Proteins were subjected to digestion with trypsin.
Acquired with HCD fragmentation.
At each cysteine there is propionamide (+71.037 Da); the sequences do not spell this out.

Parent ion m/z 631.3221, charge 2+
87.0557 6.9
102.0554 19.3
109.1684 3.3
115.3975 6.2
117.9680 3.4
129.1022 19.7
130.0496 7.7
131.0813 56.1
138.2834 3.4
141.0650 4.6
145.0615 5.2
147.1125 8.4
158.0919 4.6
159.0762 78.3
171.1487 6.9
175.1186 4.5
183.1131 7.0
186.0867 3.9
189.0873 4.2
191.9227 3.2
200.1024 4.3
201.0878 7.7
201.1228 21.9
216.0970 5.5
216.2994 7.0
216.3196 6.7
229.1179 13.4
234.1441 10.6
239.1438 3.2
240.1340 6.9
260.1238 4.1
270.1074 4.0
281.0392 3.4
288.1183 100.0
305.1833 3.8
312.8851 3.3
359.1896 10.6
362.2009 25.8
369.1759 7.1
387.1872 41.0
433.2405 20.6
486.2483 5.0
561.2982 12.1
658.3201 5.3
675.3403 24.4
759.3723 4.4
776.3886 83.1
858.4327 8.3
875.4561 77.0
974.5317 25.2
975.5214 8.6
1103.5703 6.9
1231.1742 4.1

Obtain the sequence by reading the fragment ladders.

A neutral mass of 1260.630 Da follows from the precursor at m/z 631.3221 with charge 2+.

The y series goes from the C-terminus, and its starting value is water plus a proton (19.018):
y1 147.1125: +128.0947 = K
y2 234.1441: +87.0316 = S
y3 305.1833: +71.0392 = A
y4 362.2009: +57.0176 = G
y5 433.2405: +71.0396 = A
y6 561.2982: +128.0577 = Q
y7 675.3403: +114.0421 = N
y8 776.3886: +101.0483 = T
y9 875.4561: +99.0675 = V
y10 974.5317: +99.0756 = V
y11 1103.5703: +129.0386 = E
Taking the last y ion from MH+ leaves 158.07 = a mass that would fit A + S, or G + T

b ladder from the N-terminus, baseline proton = 1.007:
b2 159.0762: +158.0689 = a mass that would fit A + S, or G + T
b3 288.1183: +129.0421 = E
b4 387.1872: +99.0689 = V

Reading, N- to C-terminus: <158.0689>EVVTNQAGASK (unresolved stretches are given as masses).

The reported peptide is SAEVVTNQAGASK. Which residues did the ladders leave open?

- SA: calculated 158.069, observed 158.0689
Calculated mass 1260.631 Da; observed 1260.630 Da.

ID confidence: 99%
Ions assigned:
  87.0557 N immonium
  102.0554 E immonium
  129.1022 y1-18
  131.0813 a2
  141.0650 b2-18
  147.1125 y1
  159.0762 b2
  183.1131 int(VT-18)
  200.1024 int(QA)
  201.0878 int(AE)
  201.1228 int(VT)
  216.0970 int(TN)
  229.1179 int(EV)
  234.1441 y2
  260.1238 a3
  270.1074 b3-18
  288.1183 b3
  305.1833 y3
  359.1896 a4
  362.2009 y4
  369.1759 b4-18
  387.1872 b4
  433.2405 y5
  561.2982 y6
  658.3201 y7-17
  675.3403 y7
  776.3886 y8
  858.4327 y9-17
  875.4561 y9
  974.5317 y10
  1103.5703 y11